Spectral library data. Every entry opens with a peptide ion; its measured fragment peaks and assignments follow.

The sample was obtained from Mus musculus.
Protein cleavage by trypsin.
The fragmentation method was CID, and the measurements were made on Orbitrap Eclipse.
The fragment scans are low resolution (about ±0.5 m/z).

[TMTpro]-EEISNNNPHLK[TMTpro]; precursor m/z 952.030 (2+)
304.39 8
388.17 11
434.36 16 b(1) or y(1)-NH3
451.06 47 y(1)
451.69 17
473.46 12
541.42 7
563.22 20 b(2)
564.29 46 y(2)
569.51 14
641.59 11
648.13 24
661.54 13
662.73 20
670.13 14
670.76 10
676.43 88 b(3)
701.74 16
702.35 9
711.58 10
718.31 8
726.09 11
726.82 14
730.25 16
743.41 12
745.71 35
763.17 16 b(4)
780.52 10 y(4)-H2O
786.01 10
795.00 17
798.50 63 y(4)
799.16 12
800.22 42
803.41 15
829.05 16
830.08 33
839.28 11
871.74 14
877.46 18 b(5)
893.97 25
894.81 9
900.31 8
903.16 31
906.93 16
911.43 11
916.30 13
922.42 21
934.21 23
935.15 16
943.24 35 p-H2O++
991.55 37 b(6)
1017.57 28
1026.42 33 y(6)
1030.32 8
1034.01 18
1074.97 14
1093.30 18
1105.52 74 b(7)
1106.65 36 b(7) iso1
1140.71 31 y(7)
1141.60 23 y(7) iso1
1173.65 11
1189.88 15
1202.59 8 b(8)
1227.56 51 y(8)
1228.78 28
1268.25 8
1273.88 22
1310.97 13
1311.93 9
1328.67 8
1332.04 13
1339.57 44 b(9)
1340.80 27
1358.22 13
1360.59 16
1380.51 10
1422.90 8
1434.59 17 b(10)-H2O
1445.80 10
1452.68 75 b(10)
1453.72 11 b(10) iso1
1469.82 100 y(10)
1470.85 37 y(10) iso1
1475.67 9
1656.46 20
1673.79 18
1724.93 11
1730.78 7
1731.79 15
1741.88 16
1742.88 53
1743.74 23
1744.85 30
1746.65 16
1747.85 56
1748.71 15
1749.33 7
1756.98 7
1772.45 8
Estimated confidence: firm

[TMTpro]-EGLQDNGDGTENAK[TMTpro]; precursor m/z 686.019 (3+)
365.70 4
366.76 6
416.28 4
440.47 4
451.42 66 y(1)
452.57 14 y(1) iso1
453.55 16
462.63 6
468.79 4
481.34 5
482.36 5
500.18 4
504.68 7
520.13 6
522.40 48 y(2)
530.49 6
546.41 4
552.14 13
587.41 5
591.99 5
593.53 5
595.76 8 b(9)++
596.53 4
597.95 6
603.46 5
604.16 7
605.54 10 y(9)++
609.63 6
620.86 6
629.33 5
632.11 6
636.49 64 y(3)
637.36 22 y(3) iso1
638.15 7
638.76 5
641.80 6
646.52 16 b(10)++
648.12 13
649.40 7
653.32 8
654.10 7
654.74 8
656.54 8
658.55 5
660.52 6
662.52 5
665.24 8
668.46 30
670.35 14
671.15 19
674.30 100
675.24 9
676.95 21
677.74 4
693.11 6
701.78 36 b(11)-H2O++
710.95 13 b(11)++
713.01 6
713.86 5
722.30 6
732.26 10
740.47 4
747.17 5
750.27 9
751.32 4
758.98 21 b(12)-H2O++
759.70 12
765.50 15 y(4)
768.22 10 b(12)++
770.07 4
774.40 6
785.96 8
794.58 12 b(13)-H2O++
795.31 10
801.82 4
803.45 86 b(13)++
804.35 14
812.04 11 y(13)++
819.87 4
851.46 4
883.18 6
923.53 7 y(6)
938.52 6
940.54 4
949.97 7
961.34 5
969.53 4
1021.77 5
1121.79 9
1133.23 13
1141.73 5
1142.70 4
1209.93 7
1210.80 11
1211.44 4
1212.88 5
1214.44 12
1215.71 5
1216.77 12
1256.95 5
Estimated confidence: firm